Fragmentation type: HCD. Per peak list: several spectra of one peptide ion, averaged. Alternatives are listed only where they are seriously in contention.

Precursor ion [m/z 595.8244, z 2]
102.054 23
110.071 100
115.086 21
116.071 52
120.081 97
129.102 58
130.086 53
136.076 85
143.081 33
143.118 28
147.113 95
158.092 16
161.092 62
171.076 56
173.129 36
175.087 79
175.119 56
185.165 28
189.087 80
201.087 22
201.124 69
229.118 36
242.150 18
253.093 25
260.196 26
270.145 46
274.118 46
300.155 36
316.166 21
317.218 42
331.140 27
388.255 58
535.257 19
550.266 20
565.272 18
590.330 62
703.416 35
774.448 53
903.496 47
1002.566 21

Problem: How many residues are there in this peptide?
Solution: Its length is 11 residues.

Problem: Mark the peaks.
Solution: [(147.113, "y1"), (260.196, "y2"), (317.218, "y3"), (388.255, "y4"), (590.330, "y5"), (703.416, "y6"), (774.448, "y7"), (903.496, "y8"), (1002.566, "y9"), (189.087, "b2"), (129.102, "y1-18"), (130.086, "y1-17"), (171.076, "b2-18"), (270.145, "b3-18"), (161.092, "a2"), (173.129, "internal TV-28"), (201.087, "internal EA"), (201.124, "internal TV"), (229.118, "internal VE"), (242.150, "internal AGI"), (274.118, "internal W(+15.99)A"), (300.155, "internal VEA"), (316.166, "internal IW(+15.99)"), (331.140, "internal W(+15.99)AG"), (102.054, "Imm-E")]

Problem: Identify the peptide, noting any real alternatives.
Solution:
1. STVEAIW(+15.99)AGIK | 99%

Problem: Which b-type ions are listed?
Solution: b2.

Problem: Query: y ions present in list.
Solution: y1, y2, y3, y4, y5, y6, y7, y8 and y9.

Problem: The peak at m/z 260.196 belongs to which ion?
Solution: m/z: 260.196 | Ion: y2 | Description: the last 2 residues (IK), charge 1+

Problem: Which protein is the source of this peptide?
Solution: Aspartate--ammonia ligase (asnA, P00963), residues 135 to 145.